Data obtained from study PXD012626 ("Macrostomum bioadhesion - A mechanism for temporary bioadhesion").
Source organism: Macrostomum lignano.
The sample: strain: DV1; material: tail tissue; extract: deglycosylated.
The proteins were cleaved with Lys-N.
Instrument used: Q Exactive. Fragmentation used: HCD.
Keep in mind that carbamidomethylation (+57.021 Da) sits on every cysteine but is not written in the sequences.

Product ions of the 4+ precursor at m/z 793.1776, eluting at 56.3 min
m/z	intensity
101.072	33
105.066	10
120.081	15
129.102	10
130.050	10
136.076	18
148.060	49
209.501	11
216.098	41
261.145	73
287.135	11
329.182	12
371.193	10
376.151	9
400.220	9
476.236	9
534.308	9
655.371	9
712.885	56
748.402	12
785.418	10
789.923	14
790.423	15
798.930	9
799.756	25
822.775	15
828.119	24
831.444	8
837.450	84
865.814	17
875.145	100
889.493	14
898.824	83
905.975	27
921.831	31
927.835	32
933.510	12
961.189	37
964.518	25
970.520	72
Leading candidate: KARNRLQAELEDATVDLERSTLLASQLE, 90%
Elemental formula: C133H229N41O48
Calculated monoisotopic mass: 3168.6739 Da
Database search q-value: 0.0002
Precursor neutral mass: 3168.681 Da
Fragment annotation: 101.072 -> imm. Q | 130.050 -> y1-H2O | 148.060 -> y1 | 216.098 -> internal SQ | 261.145 -> y2 | 287.135 -> internal ASQ | 329.182 -> internal SQL | 371.193 -> y3-H2O | 400.220 -> internal LASQ | 476.236 -> y4 | 534.308 -> b9²⁺ | 655.371 -> b11²⁺ | 712.885 -> b12²⁺ | 748.402 -> b13²⁺ | 789.923 -> b14-H2O²⁺ | 790.423 -> b14-H2O²⁺+i | 798.930 -> b14²⁺ | 799.756 -> b21³⁺ | 837.450 -> b22³⁺ | 875.145 -> b23³⁺ | 898.824 -> b24³⁺ | 905.975 -> b16²⁺ | 927.835 -> b25³⁺ | 970.520 -> b26³⁺